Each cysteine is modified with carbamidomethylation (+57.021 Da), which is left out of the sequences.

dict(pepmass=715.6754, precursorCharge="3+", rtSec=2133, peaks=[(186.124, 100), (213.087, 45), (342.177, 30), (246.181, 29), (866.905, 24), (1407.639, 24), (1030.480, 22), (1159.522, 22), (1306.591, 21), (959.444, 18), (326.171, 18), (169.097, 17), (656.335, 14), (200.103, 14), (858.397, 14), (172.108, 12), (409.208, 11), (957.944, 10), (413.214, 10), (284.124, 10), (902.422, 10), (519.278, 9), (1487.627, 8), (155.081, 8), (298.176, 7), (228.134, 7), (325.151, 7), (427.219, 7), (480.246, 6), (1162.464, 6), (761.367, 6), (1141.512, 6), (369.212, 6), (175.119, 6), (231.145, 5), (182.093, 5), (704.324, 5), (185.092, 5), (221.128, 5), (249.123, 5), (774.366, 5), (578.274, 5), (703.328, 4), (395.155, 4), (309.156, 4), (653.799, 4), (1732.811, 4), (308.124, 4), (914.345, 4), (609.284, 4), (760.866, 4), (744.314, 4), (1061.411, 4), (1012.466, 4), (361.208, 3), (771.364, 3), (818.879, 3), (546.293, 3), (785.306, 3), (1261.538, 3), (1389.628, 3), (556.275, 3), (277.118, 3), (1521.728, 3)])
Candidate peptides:
  NVQAPDITFEATSDHSADVK [99%]
Modified residues: none
Precursor mass error: +1.0 ppm
Matched intensity: 82%
Bonds covered: 14 of 19
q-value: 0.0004
From protein: Lipid-binding serum glycoprotein N-terminal domain-containing protein (A0A8C2NZX4)
Order taken from the database: N1-Q3, P5-D6, S16-A17, V19-K20
What each peak is:
* 169.097 = int. AP
* 172.108 = int. QA-CO
* 185.092 = int. PD-CO
* 186.124 = a2
* 200.103 = int. QA
* 213.087 = int. PD
* 221.128 = int. TF-CO
* 228.134 = int. VQ
* 246.181 = y2
* 249.123 = int. TF
* 277.118 = int. FE
* 284.124 = int. APD
* 325.151 = b3-NH3
* 326.171 = int. PDI
* 342.177 = b3
* 361.208 = y3
* 413.214 = b4
* 427.219 = int. PDIT
* 519.278 = y5
* 653.799 = y12^2+
* 656.335 = y6
* 703.328 = int. PDITFE
* 704.324 = y13^2+
* 760.866 = y14^2+
* 761.367 = y14^2+ iso1
* 771.364 = y7
* 858.397 = y8
* 866.905 = y16^2+
* 902.422 = y17^2+
* 957.944 = y18-NH3^2+
* 959.444 = y9
* 1012.466 = y10-H2O
* 1030.480 = y10
* 1141.512 = y11-H2O
* 1159.522 = y11
* 1306.591 = y12
* 1389.628 = y13-H2O
* 1407.639 = y13
* 1732.811 = y16

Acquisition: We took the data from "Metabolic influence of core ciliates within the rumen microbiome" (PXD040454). Species of origin: Capra hircus. Recorded for this sample: material: rumen fluid. Protein cleavage by trypsin. Tandem mass spectra were obtained on Q Exactive HF.